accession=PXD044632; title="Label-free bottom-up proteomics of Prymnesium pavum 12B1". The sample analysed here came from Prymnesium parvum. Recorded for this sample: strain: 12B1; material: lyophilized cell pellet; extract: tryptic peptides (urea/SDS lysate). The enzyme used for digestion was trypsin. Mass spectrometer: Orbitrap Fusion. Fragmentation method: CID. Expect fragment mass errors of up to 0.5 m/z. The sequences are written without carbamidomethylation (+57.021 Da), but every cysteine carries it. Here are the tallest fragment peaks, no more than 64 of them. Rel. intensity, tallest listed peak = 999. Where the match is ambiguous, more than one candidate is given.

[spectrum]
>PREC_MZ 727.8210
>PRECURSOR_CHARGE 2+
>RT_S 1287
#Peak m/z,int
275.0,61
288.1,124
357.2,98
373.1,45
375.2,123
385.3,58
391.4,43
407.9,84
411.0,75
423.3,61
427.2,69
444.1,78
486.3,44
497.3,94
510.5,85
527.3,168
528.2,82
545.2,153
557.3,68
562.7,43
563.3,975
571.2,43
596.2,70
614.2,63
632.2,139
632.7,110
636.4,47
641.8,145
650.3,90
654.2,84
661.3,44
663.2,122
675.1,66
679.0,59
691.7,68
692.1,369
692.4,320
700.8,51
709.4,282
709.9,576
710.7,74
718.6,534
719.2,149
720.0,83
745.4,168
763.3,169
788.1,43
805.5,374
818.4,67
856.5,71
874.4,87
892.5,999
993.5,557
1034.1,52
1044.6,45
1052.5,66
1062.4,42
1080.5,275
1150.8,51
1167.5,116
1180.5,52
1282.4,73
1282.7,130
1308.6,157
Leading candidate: TADSSTSLECQQK, 99%
Mods: only the fixed ones; Monoisotopic mass: 1453.6355 Da; Matched intensity: 62%; Backbone bonds with an ion: 10 of 12; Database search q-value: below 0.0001; From protein: Fibronectin type-III domain-containing protein (AB1Y20_005162, A0AB34J5E3); Protein positions: 726-738; Organism: Prymnesium parvum
Marked peaks: b3 288.1, b4-18 357.2, b4 375.2, y3-18 385.3, b5-18 444.1, y8^2+ 497.3, b6-18 or y4-18 545.2, y4 or b6 563.3, b7-18 632.2, y11^2+ 641.8, b7 650.3, y5 692.4, precursor-18^2+ 718.6, b8-18 745.4, b8 763.3, y6 805.5, b9-18 874.4, y7 892.5, y8 993.5, b10 1052.5, y9-18 1062.4, y9 1080.5, y10 1167.5, b11 1180.5, y11 1282.7, b12 1308.6